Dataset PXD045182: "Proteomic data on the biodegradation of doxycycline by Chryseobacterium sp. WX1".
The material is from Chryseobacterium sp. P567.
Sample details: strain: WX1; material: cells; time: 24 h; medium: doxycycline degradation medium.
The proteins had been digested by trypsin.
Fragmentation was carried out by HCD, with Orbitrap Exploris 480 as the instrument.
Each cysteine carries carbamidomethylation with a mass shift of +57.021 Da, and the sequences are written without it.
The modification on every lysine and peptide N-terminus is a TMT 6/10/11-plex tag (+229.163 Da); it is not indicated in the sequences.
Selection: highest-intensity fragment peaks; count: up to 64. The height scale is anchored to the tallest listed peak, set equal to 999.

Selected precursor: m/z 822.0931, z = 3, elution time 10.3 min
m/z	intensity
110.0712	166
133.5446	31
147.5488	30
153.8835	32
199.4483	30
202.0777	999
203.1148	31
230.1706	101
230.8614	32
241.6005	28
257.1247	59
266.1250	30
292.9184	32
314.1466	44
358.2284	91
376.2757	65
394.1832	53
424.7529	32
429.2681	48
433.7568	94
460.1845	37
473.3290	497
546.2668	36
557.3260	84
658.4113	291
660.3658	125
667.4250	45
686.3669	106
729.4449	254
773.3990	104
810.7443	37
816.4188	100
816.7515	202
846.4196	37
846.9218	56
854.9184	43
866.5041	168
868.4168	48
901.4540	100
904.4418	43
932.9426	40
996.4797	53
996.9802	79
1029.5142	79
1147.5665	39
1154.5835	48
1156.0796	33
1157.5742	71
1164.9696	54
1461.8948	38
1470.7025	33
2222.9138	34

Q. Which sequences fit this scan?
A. QAQESQQQGQQQHAGQPK
How sure: high

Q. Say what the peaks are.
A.
- y1, 376.2757
- y2, 473.3290
- y4, 658.4113
- y5, 729.4449
- y6, 866.5041
- y6++, 433.7568
- b1, 358.2284
- b2, 429.2681
- b3, 557.3260
- b4, 686.3669
- b5, 773.3990
- b6, 901.4540
- b7, 1029.5142
- b8, 1157.5742
- b11, 1470.7025
- b13++, 868.4168
- b16++, 996.4797
- p-NH3+++, 816.4188
- internal-QQ, 257.1247
- internal-QH, 266.1250
- internal-QQG, 314.1466
- internal-QQH, 394.1832
- immonium H, 110.0712
- intact tag, 230.1706
- p-NH3+++ M+1, 816.7515
- b16++ M+1, 996.9802